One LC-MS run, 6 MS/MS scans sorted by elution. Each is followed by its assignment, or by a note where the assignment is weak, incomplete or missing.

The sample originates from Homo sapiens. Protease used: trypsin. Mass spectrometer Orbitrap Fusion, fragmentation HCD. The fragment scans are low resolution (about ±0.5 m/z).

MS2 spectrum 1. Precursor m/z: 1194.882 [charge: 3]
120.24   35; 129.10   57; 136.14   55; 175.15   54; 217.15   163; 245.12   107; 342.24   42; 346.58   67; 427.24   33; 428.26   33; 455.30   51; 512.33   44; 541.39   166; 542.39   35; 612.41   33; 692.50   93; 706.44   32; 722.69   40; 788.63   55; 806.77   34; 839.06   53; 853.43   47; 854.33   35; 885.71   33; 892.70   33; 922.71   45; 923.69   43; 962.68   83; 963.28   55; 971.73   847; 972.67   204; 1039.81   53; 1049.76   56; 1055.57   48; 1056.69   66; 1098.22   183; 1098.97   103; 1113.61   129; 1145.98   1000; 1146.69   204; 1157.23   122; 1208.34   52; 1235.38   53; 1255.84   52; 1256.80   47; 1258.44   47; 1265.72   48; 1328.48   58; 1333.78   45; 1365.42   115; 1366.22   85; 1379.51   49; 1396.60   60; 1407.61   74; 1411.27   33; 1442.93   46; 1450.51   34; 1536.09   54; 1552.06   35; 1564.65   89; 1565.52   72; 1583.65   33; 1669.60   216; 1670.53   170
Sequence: FPPLGGGGGIGYEANPGVPPATMSGSMMGSDMRTER at M+1 65% / FPPLGGGGGIGYEAN[+0.9840]PGVPPATMSGSMMGSDMRTER 20%
Matched peaks for the first candidate:
120.24   35 unassigned; 129.10   57 unassigned; 136.14   55 imm Y; 175.15   54 y1; 217.15   163 a2; 245.12   107 b2; 342.24   42 b3; 346.58   67 unassigned; 427.24   33 unassigned; 428.26   33 unassigned; 455.30   51 b4; 512.33   44 b5; 541.39   166 a6; 542.39   35 unassigned; 612.41   33 unassigned; 692.50   93 y5; 706.44   32 unassigned; 722.69   40 unassigned; 788.63   55 unassigned; 806.77   34 unassigned; 839.06   53 y15²⁺; 853.43   47 b10; 854.33   35 unassigned; 885.71   33 unassigned; 892.70   33 unassigned; 922.71   45 unassigned; 923.69   43 unassigned; 962.68   83 y18-H2O²⁺; 963.28   55 unassigned; 971.73   847 y18²⁺; 972.67   204 unassigned; 1039.81   53 unassigned; 1049.76   56 y20²⁺; 1055.57   48 b12-H2O; 1056.69   66 unassigned; 1098.22   183 y21²⁺; 1098.97   103 unassigned; 1113.61   129 unassigned; 1145.98   1000 y35³⁺ or y22-H2O²⁺; 1146.69   204 unassigned; 1157.23   122 unassigned; 1208.34   52 unassigned; 1235.38   53 unassigned; 1255.84   52 unassigned; 1256.80   47 unassigned; 1258.44   47 unassigned; 1265.72   48 unassigned; 1328.48   58 unassigned; 1333.78   45 unassigned; 1365.42   115 y26²⁺; 1366.22   85 unassigned; 1379.51   49 unassigned; 1396.60   60 unassigned; 1407.61   74 unassigned; 1411.27   33 unassigned; 1442.93   46 unassigned; 1450.51   34 unassigned; 1536.09   54 unassigned; 1552.06   35 unassigned; 1564.65   89 y32²⁺; 1565.52   72 unassigned; 1583.65   33 unassigned; 1669.60   216 y34²⁺; 1670.53   170 unassigned

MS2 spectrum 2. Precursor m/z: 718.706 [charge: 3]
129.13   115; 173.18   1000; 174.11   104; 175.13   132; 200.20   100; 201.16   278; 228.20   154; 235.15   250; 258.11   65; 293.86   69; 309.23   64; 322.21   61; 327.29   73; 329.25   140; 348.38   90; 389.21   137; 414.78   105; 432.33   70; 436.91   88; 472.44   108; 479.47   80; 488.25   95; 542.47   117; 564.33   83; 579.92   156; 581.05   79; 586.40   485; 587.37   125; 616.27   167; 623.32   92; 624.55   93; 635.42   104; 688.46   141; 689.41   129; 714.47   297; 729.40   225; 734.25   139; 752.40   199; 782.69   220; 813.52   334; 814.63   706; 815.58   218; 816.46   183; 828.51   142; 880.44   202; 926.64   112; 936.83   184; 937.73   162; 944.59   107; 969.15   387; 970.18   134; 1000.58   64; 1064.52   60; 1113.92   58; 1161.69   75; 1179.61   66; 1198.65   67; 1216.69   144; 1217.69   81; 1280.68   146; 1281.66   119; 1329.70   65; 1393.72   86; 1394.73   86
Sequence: TVQVVPHITDAIQEW[+31.9898]VMR 50% / TVQVVPHITDAIQEWVM[+31.9898]R 35%
Matched peaks for the first candidate:
129.13   115 unassigned; 173.18   1000 a2; 174.11   104 unassigned; 175.13   132 y1; 200.20   100 unassigned; 201.16   278 b2; 228.20   154 unassigned; 235.15   250 unassigned; 258.11   65 unassigned; 293.86   69 unassigned; 309.23   64 unassigned; 322.21   61 unassigned; 327.29   73 unassigned; 329.25   140 b3; 348.38   90 unassigned; 389.21   137 unassigned; 414.78   105 unassigned; 432.33   70 unassigned; 436.91   88 unassigned; 472.44   108 unassigned; 479.47   80 b9-H2O²⁺; 488.25   95 b9²⁺; 542.47   117 unassigned; 564.33   83 unassigned; 579.92   156 unassigned; 581.05   79 unassigned; 586.40   485 unassigned; 587.37   125 unassigned; 616.27   167 unassigned; 623.32   92 y4; 624.55   93 b6; 635.42   104 unassigned; 688.46   141 y11-H2O²⁺; 689.41   129 unassigned; 714.47   297 unassigned; 729.40   225 unassigned; 734.25   139 unassigned; 752.40   199 y5; 782.69   220 unassigned; 813.52   334 unassigned; 814.63   706 y13²⁺; 815.58   218 unassigned; 816.46   183 unassigned; 828.51   142 unassigned; 880.44   202 y6; 926.64   112 unassigned; 936.83   184 unassigned; 937.73   162 unassigned; 944.59   107 unassigned; 969.15   387 unassigned; 970.18   134 unassigned; 1000.58   64 unassigned; 1064.52   60 y8; 1113.92   58 unassigned; 1161.69   75 b11; 1179.61   66 y9; 1198.65   67 unassigned; 1216.69   144 unassigned; 1217.69   81 unassigned; 1280.68   146 y10; 1281.66   119 y10 isotope; 1329.70   65 unassigned; 1393.72   86 y11; 1394.73   86 y11 isotope

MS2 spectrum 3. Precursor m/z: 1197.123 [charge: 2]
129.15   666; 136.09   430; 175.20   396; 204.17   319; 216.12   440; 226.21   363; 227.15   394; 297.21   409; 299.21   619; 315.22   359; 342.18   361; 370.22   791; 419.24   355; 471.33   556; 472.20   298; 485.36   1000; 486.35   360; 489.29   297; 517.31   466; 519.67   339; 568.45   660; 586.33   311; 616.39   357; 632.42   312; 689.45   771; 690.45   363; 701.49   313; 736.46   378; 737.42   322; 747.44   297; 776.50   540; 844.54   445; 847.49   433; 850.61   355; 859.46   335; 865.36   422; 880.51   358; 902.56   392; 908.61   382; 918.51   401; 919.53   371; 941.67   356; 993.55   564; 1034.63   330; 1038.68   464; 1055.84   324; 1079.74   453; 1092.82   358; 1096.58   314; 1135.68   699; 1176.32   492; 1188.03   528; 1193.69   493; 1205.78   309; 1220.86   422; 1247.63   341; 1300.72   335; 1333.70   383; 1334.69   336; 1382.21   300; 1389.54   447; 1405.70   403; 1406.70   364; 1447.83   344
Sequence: AVQAFVDGSAIQVLKEWNMTGK at M+1 90%
Matched peaks:
129.15   666 y1-H2O; 136.09   430 unassigned; 175.20   396 unassigned; 204.17   319 y2; 216.12   440 unassigned; 226.21   363 unassigned; 227.15   394 unassigned; 297.21   409 unassigned; 299.21   619 b3; 315.22   359 unassigned; 342.18   361 unassigned; 370.22   791 b4; 419.24   355 unassigned; 471.33   556 unassigned; 472.20   298 unassigned; 485.36   1000 unassigned; 486.35   360 unassigned; 489.29   297 a5; 517.31   466 b5; 519.67   339 unassigned; 568.45   660 unassigned; 586.33   311 unassigned; 616.39   357 b6; 632.42   312 unassigned; 689.45   771 unassigned; 690.45   363 unassigned; 701.49   313 unassigned; 736.46   378 y6; 737.42   322 unassigned; 747.44   297 unassigned; 776.50   540 unassigned; 844.54   445 unassigned; 847.49   433 unassigned; 850.61   355 unassigned; 859.46   335 unassigned; 865.36   422 y7; 880.51   358 unassigned; 902.56   392 unassigned; 908.61   382 unassigned; 918.51   401 unassigned; 919.53   371 unassigned; 941.67   356 unassigned; 993.55   564 y8; 1034.63   330 unassigned; 1038.68   464 unassigned; 1055.84   324 unassigned; 1079.74   453 unassigned; 1092.82   358 unassigned; 1096.58   314 unassigned; 1135.68   699 unassigned; 1176.32   492 unassigned; 1188.03   528 p-H2O²⁺; 1193.69   493 unassigned; 1205.78   309 y10; 1220.86   422 unassigned; 1247.63   341 unassigned; 1300.72   335 unassigned; 1333.70   383 y11; 1334.69   336 y11 isotope; 1382.21   300 unassigned; 1389.54   447 unassigned; 1405.70   403 unassigned; 1406.70   364 unassigned; 1447.83   344 unassigned

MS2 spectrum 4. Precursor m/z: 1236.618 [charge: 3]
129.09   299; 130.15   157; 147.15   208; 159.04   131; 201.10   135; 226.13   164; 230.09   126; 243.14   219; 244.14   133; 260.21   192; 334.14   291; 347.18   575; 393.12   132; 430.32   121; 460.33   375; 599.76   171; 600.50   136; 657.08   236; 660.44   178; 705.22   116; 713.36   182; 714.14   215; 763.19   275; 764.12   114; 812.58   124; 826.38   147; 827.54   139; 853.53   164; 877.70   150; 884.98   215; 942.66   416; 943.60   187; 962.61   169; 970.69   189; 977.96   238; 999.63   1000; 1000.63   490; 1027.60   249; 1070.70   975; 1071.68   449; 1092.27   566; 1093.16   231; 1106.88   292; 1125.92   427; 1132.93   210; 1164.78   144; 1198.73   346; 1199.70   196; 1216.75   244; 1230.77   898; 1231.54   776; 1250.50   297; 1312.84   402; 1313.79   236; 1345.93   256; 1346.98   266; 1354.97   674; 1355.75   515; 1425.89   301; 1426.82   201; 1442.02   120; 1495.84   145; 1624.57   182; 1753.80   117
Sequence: SMDLSEYIIRGDDEEWN[+0.9840]EVLNKAGPNASIISLK 40% / SMDLSEYIIRGDDEEWNEVLNKAGPNASIISLK at M+1 30% / SMDLSEYIIRGDDEEWNEVLN[+0.9840]KAGPNASIISLK 15%
Matched peaks for the first candidate:
129.09   299 y1-H2O; 130.15   157 unassigned; 147.15   208 y1; 159.04   131 imm W; 201.10   135 b2-H2O; 226.13   164 unassigned; 230.09   126 unassigned; 243.14   219 y2-NH3; 244.14   133 unassigned; 260.21   192 y2; 334.14   291 b3; 347.18   575 y3; 393.12   132 unassigned; 430.32   121 unassigned; 460.33   375 y4; 599.76   171 unassigned; 600.50   136 unassigned; 657.08   236 y13²⁺; 660.44   178 y6; 705.22   116 unassigned; 713.36   182 unassigned; 714.14   215 unassigned; 763.19   275 y15²⁺; 764.12   114 unassigned; 812.58   124 unassigned; 826.38   147 b7; 827.54   139 unassigned; 853.53   164 unassigned; 877.70   150 b15²⁺; 884.98   215 y17²⁺; 942.66   416 y9; 943.60   187 y9 isotope; 962.61   169 unassigned; 970.69   189 b16²⁺; 977.96   238 y18²⁺; 999.63   1000 y10; 1000.63   490 y10 isotope; 1027.60   249 unassigned; 1070.70   975 y11; 1071.68   449 y11 isotope; 1092.27   566 b18²⁺; 1093.16   231 unassigned; 1106.88   292 unassigned; 1125.92   427 y30³⁺; 1132.93   210 b19-H2O²⁺; 1164.78   144 y21²⁺; 1198.73   346 y12; 1199.70   196 y12 isotope; 1216.75   244 unassigned; 1230.77   898 p-H2O³⁺; 1231.54   776 unassigned; 1250.50   297 y23²⁺; 1312.84   402 y13; 1313.79   236 y13 isotope; 1345.93   256 unassigned; 1346.98   266 unassigned; 1354.97   674 b23²⁺; 1355.75   515 unassigned; 1425.89   301 y14; 1426.82   201 y14 isotope; 1442.02   120 y26²⁺; 1495.84   145 b13; 1624.57   182 unassigned; 1753.80   117 b15

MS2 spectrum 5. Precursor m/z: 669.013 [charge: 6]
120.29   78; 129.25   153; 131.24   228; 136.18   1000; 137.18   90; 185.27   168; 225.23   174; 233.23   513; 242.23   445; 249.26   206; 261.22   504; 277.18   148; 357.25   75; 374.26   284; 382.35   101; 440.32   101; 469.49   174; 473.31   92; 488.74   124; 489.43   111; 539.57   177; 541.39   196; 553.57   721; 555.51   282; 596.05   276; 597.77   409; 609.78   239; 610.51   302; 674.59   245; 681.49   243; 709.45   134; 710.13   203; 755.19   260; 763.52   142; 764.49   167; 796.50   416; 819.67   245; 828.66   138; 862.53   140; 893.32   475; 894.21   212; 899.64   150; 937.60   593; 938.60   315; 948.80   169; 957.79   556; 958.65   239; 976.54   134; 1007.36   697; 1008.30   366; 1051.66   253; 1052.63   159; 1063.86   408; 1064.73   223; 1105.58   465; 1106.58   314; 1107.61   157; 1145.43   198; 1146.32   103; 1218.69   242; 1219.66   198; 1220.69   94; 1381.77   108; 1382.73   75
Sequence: LQPGQVLHMVNELYPYIVEFEEEAKNPGLETHRK at M+1 70% / LQPGQVLHMVNELYPYIVEFEEEAKN[+0.9840]PGLETHRK 10% / LQPGQVLHMVN[+0.9840]ELYPYIVEFEEEAKNPGLETHRK 5%
Matched peaks for the first candidate:
120.29   78 imm F; 129.25   153 y1-H2O; 131.24   228 unassigned; 136.18   1000 imm Y; 137.18   90 unassigned; 185.27   168 unassigned; 225.23   174 b2-NH3; 233.23   513 unassigned; 242.23   445 b2; 249.26   206 unassigned; 261.22   504 unassigned; 277.18   148 unassigned; 357.25   75 unassigned; 374.26   284 unassigned; 382.35   101 unassigned; 440.32   101 y3; 469.49   174 y8²⁺; 473.31   92 unassigned; 488.74   124 unassigned; 489.43   111 unassigned; 539.57   177 unassigned; 541.39   196 y4; 553.57   721 unassigned; 555.51   282 unassigned; 596.05   276 unassigned; 597.77   409 unassigned; 609.78   239 b11²⁺; 610.51   302 unassigned; 674.59   245 unassigned; 681.49   243 unassigned; 709.45   134 y18³⁺; 710.13   203 unassigned; 755.19   260 y13²⁺; 763.52   142 unassigned; 764.49   167 unassigned; 796.50   416 y20³⁺; 819.67   245 y14²⁺; 828.66   138 unassigned; 862.53   140 unassigned; 893.32   475 y15²⁺; 894.21   212 unassigned; 899.64   150 unassigned; 937.60   593 y8; 938.60   315 y8 isotope; 948.80   169 unassigned; 957.79   556 y16²⁺; 958.65   239 unassigned; 976.54   134 a9; 1007.36   697 y17²⁺; 1008.30   366 unassigned; 1051.66   253 y9; 1052.63   159 y9 isotope; 1063.86   408 y18²⁺; 1064.73   223 unassigned; 1105.58   465 unassigned; 1106.58   314 unassigned; 1107.61   157 unassigned; 1145.43   198 y19²⁺; 1146.32   103 unassigned; 1218.69   242 unassigned; 1219.66   198 unassigned; 1220.69   94 unassigned; 1381.77   108 unassigned; 1382.73   75 unassigned

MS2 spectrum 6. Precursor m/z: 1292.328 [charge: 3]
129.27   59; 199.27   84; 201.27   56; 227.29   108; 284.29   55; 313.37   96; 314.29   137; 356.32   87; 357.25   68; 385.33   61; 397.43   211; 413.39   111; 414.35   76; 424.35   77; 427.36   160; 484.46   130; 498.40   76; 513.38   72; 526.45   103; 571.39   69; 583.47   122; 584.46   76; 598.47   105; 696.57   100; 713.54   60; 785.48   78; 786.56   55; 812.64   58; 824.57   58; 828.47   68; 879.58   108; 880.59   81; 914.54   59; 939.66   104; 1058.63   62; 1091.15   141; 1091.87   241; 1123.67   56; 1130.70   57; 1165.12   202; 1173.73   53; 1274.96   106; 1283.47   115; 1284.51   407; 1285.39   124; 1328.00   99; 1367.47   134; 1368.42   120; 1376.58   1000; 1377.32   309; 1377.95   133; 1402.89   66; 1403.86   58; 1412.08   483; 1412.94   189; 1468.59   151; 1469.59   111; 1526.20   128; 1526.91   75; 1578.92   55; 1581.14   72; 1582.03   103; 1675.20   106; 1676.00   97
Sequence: ILEAVGLQDIAPSPAAFPN[+0.9840]FEDSTLFGREYIDHLK 85%
Matched peaks:
129.27   59 y1-H2O; 199.27   84 a2 or y3²⁺; 201.27   56 unassigned; 227.29   108 b2; 284.29   55 unassigned; 313.37   96 y5²⁺; 314.29   137 unassigned; 356.32   87 b3; 357.25   68 unassigned; 385.33   61 unassigned; 397.43   211 y3; 413.39   111 unassigned; 414.35   76 unassigned; 424.35   77 unassigned; 427.36   160 b4; 484.46   130 unassigned; 498.40   76 a5; 513.38   72 unassigned; 526.45   103 b5; 571.39   69 unassigned; 583.47   122 b6; 584.46   76 unassigned; 598.47   105 unassigned; 696.57   100 b7; 713.54   60 unassigned; 785.48   78 unassigned; 786.56   55 unassigned; 812.64   58 unassigned; 824.57   58 b8; 828.47   68 unassigned; 879.58   108 unassigned; 880.59   81 unassigned; 914.54   59 unassigned; 939.66   104 b9; 1058.63   62 unassigned; 1091.15   141 unassigned; 1091.87   241 b21²⁺ or y18²⁺; 1123.67   56 b11; 1130.70   57 y9; 1165.12   202 y19²⁺; 1173.73   53 unassigned; 1274.96   106 unassigned; 1283.47   115 unassigned; 1284.51   407 y22²⁺; 1285.39   124 unassigned; 1328.00   99 y23²⁺; 1367.47   134 unassigned; 1368.42   120 unassigned; 1376.58   1000 y24²⁺; 1377.32   309 unassigned; 1377.95   133 unassigned; 1402.89   66 unassigned; 1403.86   58 unassigned; 1412.08   483 y25²⁺; 1412.94   189 unassigned; 1468.59   151 y26²⁺; 1469.59   111 unassigned; 1526.20   128 y27²⁺; 1526.91   75 unassigned; 1578.92   55 y13; 1581.14   72 unassigned; 1582.03   103 unassigned; 1675.20   106 y30²⁺; 1676.00   97 unassigned